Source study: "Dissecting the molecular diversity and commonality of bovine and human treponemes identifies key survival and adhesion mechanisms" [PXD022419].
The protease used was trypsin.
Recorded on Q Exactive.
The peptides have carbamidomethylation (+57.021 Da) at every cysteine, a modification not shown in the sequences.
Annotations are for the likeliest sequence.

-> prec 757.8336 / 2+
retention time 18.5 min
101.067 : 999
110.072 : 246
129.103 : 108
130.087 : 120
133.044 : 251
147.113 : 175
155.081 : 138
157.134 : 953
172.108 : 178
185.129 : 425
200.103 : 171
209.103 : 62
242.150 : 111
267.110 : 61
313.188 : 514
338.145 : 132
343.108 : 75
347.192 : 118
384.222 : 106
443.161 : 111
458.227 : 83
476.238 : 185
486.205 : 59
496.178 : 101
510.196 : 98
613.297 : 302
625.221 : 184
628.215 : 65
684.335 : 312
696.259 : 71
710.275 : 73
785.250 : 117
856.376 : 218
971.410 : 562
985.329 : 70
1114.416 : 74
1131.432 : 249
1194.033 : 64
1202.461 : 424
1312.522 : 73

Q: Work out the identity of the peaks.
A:
* 147.113 = y1 +K
* 347.192 = y3 +AE
* 476.238 = y4 +E
* 613.297 = y5 +H
* 684.335 = y6 +A
* 856.376 = y8 +GD
* 971.410 = y9 +N(deam)
* 486.205 = y9^2+
* 1131.432 = y10 +C
* 1202.461 = y11 +A
* 185.129 = b2 +AL
* 313.188 = b3 +Q
* 384.222 = b4 +A
* 129.103 = y1-H2O
* 130.087 = y1-NH3
* 458.227 = y4-H2O
* 1114.416 = y10-NH3
* 1312.522 = y12-H2O
* 157.134 = a2
* 172.108 = internal-QA-CO
* 200.103 = internal-QA
* 209.103 = internal-AH
* 242.150 = internal-LQ
* 267.110 = internal-HE
* 338.145 = internal-AHE
* 110.072 = H immonium
* 133.044 = C(cam) immonium

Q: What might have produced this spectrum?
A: ALQACN(deam)GDAHEAEK (very strong)

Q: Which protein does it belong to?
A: Elongation factor Ts (tsf, A0A0B7GS02, Treponema phagedenis), residues 25 to 38.

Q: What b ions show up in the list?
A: b2, b3 and b4.